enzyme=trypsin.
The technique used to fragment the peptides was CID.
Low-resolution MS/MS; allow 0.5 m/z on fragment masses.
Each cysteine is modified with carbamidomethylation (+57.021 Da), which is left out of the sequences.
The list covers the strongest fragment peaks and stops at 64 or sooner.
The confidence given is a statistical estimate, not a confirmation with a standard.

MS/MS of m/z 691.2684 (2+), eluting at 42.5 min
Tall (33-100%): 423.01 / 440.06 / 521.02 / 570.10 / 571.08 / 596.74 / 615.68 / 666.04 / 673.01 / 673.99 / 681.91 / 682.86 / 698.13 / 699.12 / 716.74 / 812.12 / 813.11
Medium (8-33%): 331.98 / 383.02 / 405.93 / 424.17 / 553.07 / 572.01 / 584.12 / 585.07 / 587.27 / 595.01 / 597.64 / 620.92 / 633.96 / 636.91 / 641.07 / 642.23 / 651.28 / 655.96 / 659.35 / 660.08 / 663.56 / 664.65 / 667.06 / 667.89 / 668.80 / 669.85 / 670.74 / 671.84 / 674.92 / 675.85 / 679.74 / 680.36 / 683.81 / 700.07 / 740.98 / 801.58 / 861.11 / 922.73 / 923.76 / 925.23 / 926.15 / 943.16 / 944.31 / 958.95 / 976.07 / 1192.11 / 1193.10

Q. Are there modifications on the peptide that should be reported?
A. Yes, record acetylation on the N-terminus, oxidation on M1 and oxidation on M9.

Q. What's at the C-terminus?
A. Lysine, i.e. K.

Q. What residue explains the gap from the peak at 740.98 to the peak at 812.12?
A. The observed gap, 71.14, agrees with the residue mass of alanine (A), 71.04.

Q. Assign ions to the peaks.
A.
405.93  b3
423.01  y3
424.17  y3+i
521.02  b4
553.07  y4-NH3
570.10  y4
596.74  y10^2
641.07  y5
666.04  b5-H2O
667.06  b5-H2O+i
681.91  parent-H2O^2
698.13  y6
740.98  b6
812.12  b7
813.11  b7+i
861.11  y7

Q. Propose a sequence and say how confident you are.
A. [+42.0106]-M[+15.9949]ESDYGAFM[+15.9949]EK
Match probability: 99%

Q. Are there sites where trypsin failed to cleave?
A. No missed cleavages.

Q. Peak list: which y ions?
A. y3, y4, y5, y6, y7 and y10.